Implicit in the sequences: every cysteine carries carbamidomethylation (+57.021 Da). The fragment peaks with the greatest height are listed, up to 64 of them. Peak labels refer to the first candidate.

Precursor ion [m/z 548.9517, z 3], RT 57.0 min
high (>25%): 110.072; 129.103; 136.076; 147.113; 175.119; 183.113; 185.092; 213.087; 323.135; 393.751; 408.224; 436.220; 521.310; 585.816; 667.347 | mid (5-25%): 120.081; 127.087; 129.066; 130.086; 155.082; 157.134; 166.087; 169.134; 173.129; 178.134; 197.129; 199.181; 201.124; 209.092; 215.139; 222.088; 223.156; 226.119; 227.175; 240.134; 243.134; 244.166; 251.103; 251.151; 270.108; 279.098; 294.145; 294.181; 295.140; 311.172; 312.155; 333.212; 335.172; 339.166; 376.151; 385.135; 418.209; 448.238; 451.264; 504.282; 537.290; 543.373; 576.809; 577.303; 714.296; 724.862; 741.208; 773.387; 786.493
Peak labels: 585.82: y11++, 175.12: y1+, 393.75: y7++, 136.08: imm. Y, 667.35: y12++, 385.14: internal-PGDD, 451.26: y8++, 376.15: internal-PDY, 537.29: y10++, 724.86: y13++, 169.13: a2+, 294.15: b3-H2O+, 312.16: b3+, 786.49: y7+, 197.13: b2+, 577.30: y11-NH3++, 270.11: internal-PGD, 543.37: y4+, 576.81: y11-H2O++, 773.39: y14++
Sequence: VPDYPGDDGSVLVRR, 99%
Modifications: none
Molecular formula: C71H113N21O24
Monoisotopic mass: 1643.8267 Da
Error: +4.0 ppm
Share of listed intensity explained: 30%
Bonds covered: 9 of 14
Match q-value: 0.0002
From protein: Prostaglandin G/H synthase 1 (Ptgs1, P22437)
Observed mass: 1643.833 Da

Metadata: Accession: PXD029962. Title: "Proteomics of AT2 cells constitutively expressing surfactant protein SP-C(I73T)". The biological material was derived from Mus musculus. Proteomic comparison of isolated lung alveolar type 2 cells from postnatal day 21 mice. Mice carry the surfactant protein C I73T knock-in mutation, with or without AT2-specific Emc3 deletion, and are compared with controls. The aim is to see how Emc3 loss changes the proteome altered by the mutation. The sample: strain: C57BL/6J; material: isolated lung alveolar type 2 cells; genotype: Sftpc I73T knock-in (I73T/CreERT). Proteins were subjected to digestion with trypsin. Run on Q Exactive HF, fragmented with HCD.